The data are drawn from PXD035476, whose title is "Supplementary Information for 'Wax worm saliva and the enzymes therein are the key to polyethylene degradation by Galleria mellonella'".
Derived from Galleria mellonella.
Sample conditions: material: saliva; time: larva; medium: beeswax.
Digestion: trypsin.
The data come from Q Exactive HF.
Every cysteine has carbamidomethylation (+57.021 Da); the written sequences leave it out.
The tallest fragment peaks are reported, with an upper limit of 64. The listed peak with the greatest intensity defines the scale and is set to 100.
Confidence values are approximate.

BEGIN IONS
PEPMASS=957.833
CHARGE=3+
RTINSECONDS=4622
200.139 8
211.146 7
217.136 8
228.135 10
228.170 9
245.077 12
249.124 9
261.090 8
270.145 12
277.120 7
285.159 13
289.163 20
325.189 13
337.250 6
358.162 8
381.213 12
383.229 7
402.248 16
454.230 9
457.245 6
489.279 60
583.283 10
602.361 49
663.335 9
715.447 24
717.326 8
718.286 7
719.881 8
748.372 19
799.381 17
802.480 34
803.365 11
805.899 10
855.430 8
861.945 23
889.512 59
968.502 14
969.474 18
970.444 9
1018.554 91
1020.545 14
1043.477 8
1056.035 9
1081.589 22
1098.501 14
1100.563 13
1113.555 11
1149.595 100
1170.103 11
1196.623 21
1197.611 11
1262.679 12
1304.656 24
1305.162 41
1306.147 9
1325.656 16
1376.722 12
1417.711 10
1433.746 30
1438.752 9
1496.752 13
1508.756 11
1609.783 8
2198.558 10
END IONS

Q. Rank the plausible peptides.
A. KVPLNEETGIDELGNLMESSILSLNR
Certainty: near certain

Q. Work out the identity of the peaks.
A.
289.16  y2 +NR
402.25  y3 +L
489.28  y4 +S
602.36  y5 +L
715.45  y6 +I
802.48  y7 +S
889.51  y8 +S
1018.55  y9 +E
1149.60  y10 +M
1262.68  y11 +L
1376.72  y12 +N
1433.75  y13 +G
228.17  b2 +KV
968.50  b9
1081.59  b10 +I
1196.62  b11 +D
1325.66  b12 +E
663.34  b12++
1438.75  b13 +L
719.88  b13++
861.95  b16++ +GNL
211.15  b2-NH3
200.14  int LN-CO
228.14  int LN
245.08  int DE
261.09  int ME
285.16  int LGN
325.19  int PLN
358.16  int IDE
454.23  int PLNE

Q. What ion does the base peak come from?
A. The ion y10 accounts for m/z 1149.595: the last 10 residues (MESSILSLNR), charge 1+.

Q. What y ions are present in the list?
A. y2, y3, y4, y5, y6, y7, y8, y9, y10, y11, y12 and y13.

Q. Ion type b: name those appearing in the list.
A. b2, b9, b10, b11, b12, b13 and b16.